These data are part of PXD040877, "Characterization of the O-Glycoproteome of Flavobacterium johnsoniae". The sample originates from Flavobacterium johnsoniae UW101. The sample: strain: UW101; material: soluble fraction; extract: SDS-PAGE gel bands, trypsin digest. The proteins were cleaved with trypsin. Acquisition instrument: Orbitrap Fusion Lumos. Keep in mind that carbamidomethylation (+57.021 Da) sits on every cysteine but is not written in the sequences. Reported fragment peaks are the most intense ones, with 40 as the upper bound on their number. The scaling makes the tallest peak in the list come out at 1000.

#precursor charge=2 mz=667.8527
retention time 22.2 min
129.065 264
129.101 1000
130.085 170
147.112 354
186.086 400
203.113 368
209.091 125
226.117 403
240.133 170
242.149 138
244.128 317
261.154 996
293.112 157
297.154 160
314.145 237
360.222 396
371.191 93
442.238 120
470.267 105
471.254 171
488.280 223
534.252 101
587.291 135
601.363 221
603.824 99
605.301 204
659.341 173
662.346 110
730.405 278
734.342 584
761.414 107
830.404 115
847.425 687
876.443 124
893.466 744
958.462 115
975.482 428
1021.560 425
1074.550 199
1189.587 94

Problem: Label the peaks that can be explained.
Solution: 147.112 [y1 +K]; 261.154 [y2 +N]; 360.222 [y3 +V]; 488.280 [y4 +Q]; 601.363 [y5 +I]; 730.405 [y6 +E]; 893.466 [y7 +Y]; 1021.560 [y8 +K]; 603.824 [y10 2+ +GQ]; 129.065 [b2 +GA]; 186.086 [b3 +G]; 314.145 [b4 +Q]; 442.238 [b5 +K]; 605.301 [b6 +Y]; 734.342 [b7 +E]; 847.425 [b8 +I]; 975.482 [b9 +Q]; 1074.550 [b10 +V]; 129.101 [y1-H2O]; 130.085 [y1-NH3]; 244.128 [y2-NH3]; 470.267 [y4-H2O]; 471.254 [y4-NH3]; 876.443 [y7-NH3]; 587.291 [b6-H2O]; 830.404 [b8-NH3]; 958.462 [b9-NH3]; 659.341 [p-NH3 2+]; 242.149 [int IQ]; 293.112 [int YE]; 371.191 [int EIQ]; 534.252 [int YEIQ]

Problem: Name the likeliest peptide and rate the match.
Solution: {"GAGQKYEIQVNK": "confident, 99%"}

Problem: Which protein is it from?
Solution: Asparagine--tRNA ligase (asnC, A5FME6), residues 79 to 90.